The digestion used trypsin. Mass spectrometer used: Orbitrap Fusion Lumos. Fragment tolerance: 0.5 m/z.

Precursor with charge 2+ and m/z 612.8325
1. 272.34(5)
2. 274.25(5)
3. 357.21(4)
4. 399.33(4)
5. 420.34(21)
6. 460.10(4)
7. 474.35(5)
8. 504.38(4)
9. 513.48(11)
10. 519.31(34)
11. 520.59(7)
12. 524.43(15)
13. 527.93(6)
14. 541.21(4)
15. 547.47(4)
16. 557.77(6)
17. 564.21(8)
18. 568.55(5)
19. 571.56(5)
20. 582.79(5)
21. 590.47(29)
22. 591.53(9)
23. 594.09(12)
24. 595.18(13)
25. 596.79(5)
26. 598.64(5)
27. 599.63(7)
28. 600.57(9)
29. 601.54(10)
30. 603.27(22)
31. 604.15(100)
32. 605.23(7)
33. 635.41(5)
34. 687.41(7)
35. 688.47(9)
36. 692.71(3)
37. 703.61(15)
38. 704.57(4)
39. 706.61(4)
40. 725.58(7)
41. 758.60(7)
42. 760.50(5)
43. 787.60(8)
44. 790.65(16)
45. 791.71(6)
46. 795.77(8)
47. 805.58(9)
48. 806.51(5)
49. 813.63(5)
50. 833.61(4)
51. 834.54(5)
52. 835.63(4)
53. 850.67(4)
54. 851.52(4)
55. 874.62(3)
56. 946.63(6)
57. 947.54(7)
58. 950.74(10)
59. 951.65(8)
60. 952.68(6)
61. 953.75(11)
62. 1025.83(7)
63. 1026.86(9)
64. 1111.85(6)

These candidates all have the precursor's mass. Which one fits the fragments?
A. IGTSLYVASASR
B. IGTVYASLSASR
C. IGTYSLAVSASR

IGTYSLAVSASR, option C. Totals of matched b and y ions: 8 for A, 8 for B and 12 for C.

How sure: 99%
What each peak is: b3 at 272.34, y4 at 420.34, b5-H2O at 504.38, y5 at 519.31, y6 at 590.47, y6 iso1 at 591.53, p-H2O^2+ at 604.15, b6 at 635.41, b7-H2O at 688.47, y7 at 703.61, y7 iso1 at 704.57, b7 at 706.61, b8-H2O at 787.60, y8 at 790.65, y8 iso1 at 791.71, b8 at 805.58, b8 iso1 at 806.51, b9-H2O at 874.62, y9 at 953.75